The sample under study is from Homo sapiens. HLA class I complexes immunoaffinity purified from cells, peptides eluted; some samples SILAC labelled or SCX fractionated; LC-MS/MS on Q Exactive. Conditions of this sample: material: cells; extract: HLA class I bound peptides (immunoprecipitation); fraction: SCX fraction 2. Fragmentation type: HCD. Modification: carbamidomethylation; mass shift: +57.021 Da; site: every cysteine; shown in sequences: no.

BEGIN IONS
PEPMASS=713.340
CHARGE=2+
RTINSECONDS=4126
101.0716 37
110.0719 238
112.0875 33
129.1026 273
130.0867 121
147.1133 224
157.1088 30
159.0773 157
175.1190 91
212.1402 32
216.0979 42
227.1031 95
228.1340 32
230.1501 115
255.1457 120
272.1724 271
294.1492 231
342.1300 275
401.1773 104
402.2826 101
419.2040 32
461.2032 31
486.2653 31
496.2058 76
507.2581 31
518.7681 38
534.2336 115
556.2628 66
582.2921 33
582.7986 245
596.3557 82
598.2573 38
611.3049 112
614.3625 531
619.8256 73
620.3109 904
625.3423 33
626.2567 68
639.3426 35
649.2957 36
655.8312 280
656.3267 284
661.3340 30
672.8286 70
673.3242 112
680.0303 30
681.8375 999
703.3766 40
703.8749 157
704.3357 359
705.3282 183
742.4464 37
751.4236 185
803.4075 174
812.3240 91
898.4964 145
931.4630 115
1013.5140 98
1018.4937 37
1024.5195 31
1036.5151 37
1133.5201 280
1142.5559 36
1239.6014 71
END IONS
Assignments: {"110.0719": "imm H", "112.0875": "imm R-NH3", "129.1026": "y1-H2O", "130.0867": "y1-NH3", "147.1133": "y1", "159.0773": "a2", "227.1031": "int. PQ[+0.9840]", "342.1300": "int. PQ[+0.9840]D", "402.2826": "y3", "507.2581": "y8^2", "596.3557": "y5-H2O", "611.3049": "y10-H2O^2", "614.3625": "y5", "620.3109": "y10^2", "626.2567": "int. PQ[+0.9840]DFH", "655.8312": "y11^2", "656.3267": "y11^2+i", "704.3357": "precursor-H2O^2", "751.4236": "y6", "812.3240": "b7", "898.4964": "y7", "1013.5140": "y8", "1142.5559": "y9", "1239.6014": "y10"}
Top hit: DAPQ[+0.9840]DFHPDRVK
Estimated confidence: near certain, 99%
Modified residues: deamidation on Q4
Backbone bonds with an ion: 9 of 11
Source protein: Filamin-A (FLNA, P21333)
Protein positions: 665-676
Taxon: Homo sapiens
Observed mass: 1424.665 Da